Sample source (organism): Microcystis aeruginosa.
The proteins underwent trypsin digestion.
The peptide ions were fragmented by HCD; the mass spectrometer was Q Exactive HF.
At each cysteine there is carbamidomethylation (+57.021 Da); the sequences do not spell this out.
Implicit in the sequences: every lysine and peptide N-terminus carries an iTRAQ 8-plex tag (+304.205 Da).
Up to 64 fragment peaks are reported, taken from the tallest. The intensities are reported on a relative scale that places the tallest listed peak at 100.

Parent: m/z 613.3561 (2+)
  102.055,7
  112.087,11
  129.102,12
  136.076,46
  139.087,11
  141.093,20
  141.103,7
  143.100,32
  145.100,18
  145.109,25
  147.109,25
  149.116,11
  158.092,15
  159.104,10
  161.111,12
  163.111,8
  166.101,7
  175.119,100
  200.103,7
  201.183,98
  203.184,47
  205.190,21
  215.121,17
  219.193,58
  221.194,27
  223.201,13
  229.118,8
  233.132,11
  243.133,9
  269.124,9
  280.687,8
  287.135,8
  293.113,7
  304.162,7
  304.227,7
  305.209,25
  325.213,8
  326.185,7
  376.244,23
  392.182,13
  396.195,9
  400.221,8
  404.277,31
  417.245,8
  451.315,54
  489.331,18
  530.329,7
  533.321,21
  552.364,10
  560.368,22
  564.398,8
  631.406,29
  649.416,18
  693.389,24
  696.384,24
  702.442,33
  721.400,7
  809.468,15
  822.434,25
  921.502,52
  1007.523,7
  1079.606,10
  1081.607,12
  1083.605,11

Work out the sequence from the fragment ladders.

Precursor (2+) at m/z 613.3561: neutral mass 1224.698 Da.

Reading from the C-terminal end, the y series starts at water plus a proton (19.018):
y1 175.119: +156.101 = R
y2 304.162: +129.043 = E
y3 417.245: +113.083 = L/I
y4 530.329: +113.084 = L/I
y5 693.389: +163.060 = Y
y6 822.434: +129.045 = E
Last y ion to MH+: 403.27 = V with the terminal +304.21

b series read N-terminus first; origin at a proton (1.007):
b1 404.277: +403.270 = V with the terminal +304.21
b2 533.321: +129.044 = E
b3 696.384: +163.063 = Y
b4 809.468: +113.084 = L/I
From the last b ion up to MH+ less water: 398.23 = a gap, not read here

For the matched peptide, VEYLLER, the calculated mass is 1224.702 Da. The masses do not tell L from I, so that choice is not read from the ladders.

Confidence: secure, 99%
Annotation:
ion	m/z
y1	175.119
Y immonium	136.076
b1	404.277
y6	822.434
b3	696.384
y5	693.389
b2	533.321
y1-NH3	158.092
b4	809.468
R-NH3 immonium	112.087
y3	417.245
y2-NH3	287.135
y3-NH3	400.221
E immonium	102.055
y4	530.329
y2	304.162